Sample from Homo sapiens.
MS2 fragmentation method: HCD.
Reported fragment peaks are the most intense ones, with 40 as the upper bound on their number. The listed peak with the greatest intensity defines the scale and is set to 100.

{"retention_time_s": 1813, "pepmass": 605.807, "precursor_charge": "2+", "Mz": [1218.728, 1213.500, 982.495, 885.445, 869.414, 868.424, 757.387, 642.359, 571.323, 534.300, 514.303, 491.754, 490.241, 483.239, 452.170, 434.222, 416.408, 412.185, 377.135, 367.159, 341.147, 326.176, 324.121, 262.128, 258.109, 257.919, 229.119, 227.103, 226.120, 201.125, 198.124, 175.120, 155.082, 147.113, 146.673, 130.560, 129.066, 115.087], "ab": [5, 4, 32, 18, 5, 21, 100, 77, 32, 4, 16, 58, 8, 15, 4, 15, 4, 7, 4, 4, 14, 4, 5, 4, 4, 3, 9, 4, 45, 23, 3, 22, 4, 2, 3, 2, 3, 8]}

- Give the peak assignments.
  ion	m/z
y1+ +R	175.120
y4+ +PLE	514.303
y5+ +G	571.323
y6+ +A	642.359
y7+ +D	757.387
y8+ +Q	885.445
y9+ +P	982.495
y9++	491.754
b2+ +VE	229.119
b3+ +P	326.176
y8-NH3+	868.424
y8-H2O++	434.222
y9-NH3++	483.239
a2+	201.125
internal AG	129.066
internal GP	155.082
internal PQ-CO	198.124
internal PQ	226.120
internal EP	227.103
internal PQD	341.147
internal PQDA	412.185

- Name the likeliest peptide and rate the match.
  VEPQDAGPLER (prob. 0.99)

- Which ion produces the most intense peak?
  The m/z 757.387 peak is y7+, meaning the last 7 residues (DAGPLER), charge 1+.